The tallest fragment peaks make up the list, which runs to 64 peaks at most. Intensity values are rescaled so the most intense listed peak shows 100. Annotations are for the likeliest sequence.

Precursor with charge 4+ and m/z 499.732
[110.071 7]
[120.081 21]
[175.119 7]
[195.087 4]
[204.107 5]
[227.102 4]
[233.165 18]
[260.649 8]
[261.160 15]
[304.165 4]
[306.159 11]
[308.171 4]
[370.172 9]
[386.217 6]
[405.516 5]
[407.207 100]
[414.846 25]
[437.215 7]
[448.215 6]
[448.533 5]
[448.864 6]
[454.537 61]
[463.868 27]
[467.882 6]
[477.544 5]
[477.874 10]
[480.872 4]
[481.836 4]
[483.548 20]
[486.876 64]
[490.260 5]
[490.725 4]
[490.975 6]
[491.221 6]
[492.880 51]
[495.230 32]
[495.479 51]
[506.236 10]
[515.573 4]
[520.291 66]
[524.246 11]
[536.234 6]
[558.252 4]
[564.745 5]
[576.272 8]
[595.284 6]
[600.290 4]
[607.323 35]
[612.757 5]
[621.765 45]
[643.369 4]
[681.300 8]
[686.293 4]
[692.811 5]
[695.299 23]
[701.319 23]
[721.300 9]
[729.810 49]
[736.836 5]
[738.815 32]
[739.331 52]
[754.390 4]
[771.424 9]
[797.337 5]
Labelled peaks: y1 +R (175.12); y2 +M (306.16); y3 +T (407.21); y3 2+ (204.11); y4 +I (520.29); y4 2+ (260.65); y5 +S (607.32); y5 2+ (304.17); y6 +F (754.39); y10 2+ (600.29); y12 2+ +SD (701.32); y12 3+ (467.88); y13 2+ +A (736.84); b2 +HG (195.09); b3 +L (308.17); b4 +E (437.22); b5 +S (524.25); b6 +A (595.28); b8 +SD (797.34); b10 2+ +HH (536.23); b11 2+ +G (564.75); b12 2+ +N (621.77); b12 3+ (414.85); b13 2+ +F (695.30); b13 3+ (463.87); b14 2+ +S (738.82); b14 3+ (492.88); y12-NH3 2+ (692.81); b5-H2O (506.24); b12-H2O 2+ (612.76); b13-H2O 2+ (686.29); b14-H2O 2+ (729.81); precursor-H2O 4+ (495.23); precursor-NH3 4+ (495.48); H immonium (110.07); F immonium (120.08)
Shortlist:
1. HGLESASDHHGNFSITMR (prob. 0.99)
Mods: none; Monoisotopic mass: 1994.9017 Da; Intensity explained: 66%; Cleavages seen: 14 of 17; Residues the ladder does not order: H1-G2, S7-D8

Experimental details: Recorded for this sample: run type: standard. How were the ions fragmented? By HCD. These are synthetic peptides, not a digest.